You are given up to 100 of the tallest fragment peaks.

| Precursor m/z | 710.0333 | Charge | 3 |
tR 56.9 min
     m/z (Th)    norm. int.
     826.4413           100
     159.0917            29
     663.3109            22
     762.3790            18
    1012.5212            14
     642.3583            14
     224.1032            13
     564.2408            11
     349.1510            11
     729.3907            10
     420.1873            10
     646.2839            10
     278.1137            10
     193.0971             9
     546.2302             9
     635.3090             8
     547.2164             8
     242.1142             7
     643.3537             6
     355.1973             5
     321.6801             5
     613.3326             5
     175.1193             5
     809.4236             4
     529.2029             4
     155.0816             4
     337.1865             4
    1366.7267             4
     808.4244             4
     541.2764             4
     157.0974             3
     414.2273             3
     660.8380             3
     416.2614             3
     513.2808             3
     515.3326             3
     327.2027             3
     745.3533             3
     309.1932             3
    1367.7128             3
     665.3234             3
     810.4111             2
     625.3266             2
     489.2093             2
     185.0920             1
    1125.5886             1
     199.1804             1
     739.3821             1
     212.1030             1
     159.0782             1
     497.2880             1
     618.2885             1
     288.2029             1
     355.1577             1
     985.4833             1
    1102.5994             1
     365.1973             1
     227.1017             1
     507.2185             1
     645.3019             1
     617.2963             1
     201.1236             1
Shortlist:
  [+57.0215]-YGAASGVVPGSLWPSPEQLR, 70%
Measured neutral mass: 2127.078 Da
Fragment annotation: y1 175.1193 | y2 288.2029 | y3 416.2614 | y5 642.3583 | y5²⁺ 321.6801 | y6 729.3907 | y6²⁺ 365.1973 | y7 826.4413 | y8 1012.5212 | b2 278.1137 | b3 349.1510 | b4 420.1873 | b5 507.2185 | b6 564.2408 | b7 663.3109 | b8 762.3790 | y5-NH3 625.3266 | y7-H2O 808.4244 | y7-NH3 809.4236 | b5-H2O 489.2093 | b6-H2O 546.2302 | b7-H2O 645.3019 | b11-H2O 985.4833 | a1 193.0971 | int PG 155.0816 | int GV 157.0974 | int AS 159.0782 | int PS 185.0920 | int SL 201.1236 | int PGS-H2O 224.1032 | int PE 227.1017 | int PGS 242.1142 | int PGSL 355.1973 | int PGSLW 541.2764 | imm. W 159.0917

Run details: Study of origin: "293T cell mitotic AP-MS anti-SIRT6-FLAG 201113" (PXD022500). The sample was prepared from Homo sapiens. Sample conditions: strain: HEK293T; material: cells; treatment: paclitaxel (mitotic arrest); time: mitosis; medium: DMEM with 10% fetal bovine serum; extract: anti-FLAG immunoprecipitation, in-gel digest. Enzyme: trypsin. Tandem mass spectra were obtained on Q Exactive HF by means of HCD fragmentation.